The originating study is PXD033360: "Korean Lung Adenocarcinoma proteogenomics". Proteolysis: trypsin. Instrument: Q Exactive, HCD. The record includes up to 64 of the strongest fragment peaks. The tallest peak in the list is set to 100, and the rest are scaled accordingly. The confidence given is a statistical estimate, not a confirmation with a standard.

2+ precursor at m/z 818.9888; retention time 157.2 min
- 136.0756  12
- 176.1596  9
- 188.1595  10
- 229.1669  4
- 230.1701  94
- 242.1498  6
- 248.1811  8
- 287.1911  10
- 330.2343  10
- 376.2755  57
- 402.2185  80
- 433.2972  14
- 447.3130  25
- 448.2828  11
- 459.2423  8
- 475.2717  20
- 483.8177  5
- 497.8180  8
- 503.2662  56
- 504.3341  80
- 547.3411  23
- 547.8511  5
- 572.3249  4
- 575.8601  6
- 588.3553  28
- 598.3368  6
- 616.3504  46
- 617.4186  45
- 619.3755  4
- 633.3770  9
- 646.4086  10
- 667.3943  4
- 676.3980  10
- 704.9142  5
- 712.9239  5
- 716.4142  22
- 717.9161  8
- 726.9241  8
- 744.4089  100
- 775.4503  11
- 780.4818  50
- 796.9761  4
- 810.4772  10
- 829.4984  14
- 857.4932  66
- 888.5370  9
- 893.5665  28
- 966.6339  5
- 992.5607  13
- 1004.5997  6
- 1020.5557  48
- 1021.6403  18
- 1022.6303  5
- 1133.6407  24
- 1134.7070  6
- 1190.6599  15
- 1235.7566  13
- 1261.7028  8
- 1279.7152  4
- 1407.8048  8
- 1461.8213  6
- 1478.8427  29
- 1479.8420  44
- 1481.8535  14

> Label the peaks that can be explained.
376.2755	y1
447.3130	y2
504.3341	y3
617.4186	y4
780.4818	y5
893.5665	y6
1134.7070	y8
1235.7566	y9
287.1911	b1
402.2185	b2
503.2662	b3
616.3504	b4
744.4089	b5
857.4932	b6
1020.5557	b7
1133.6407	b8
1190.6599	b9
1261.7028	b10
1004.5997	y7-NH3
598.3368	b4-H2O
475.2717	a3
588.3553	a4
716.4142	a5
829.4984	a6
992.5607	a7
810.4772	p-NH3++
242.1498	int. IQ
136.0756	immonium Y
230.1701	tag ion

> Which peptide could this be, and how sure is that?
#1 (tmt)-GDTIQLYLGAK(tmt), probability 0.99

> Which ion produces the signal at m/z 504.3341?
What appears at m/z 504.3341 is y3, namely the last 3 residues (GAK), charge 1+.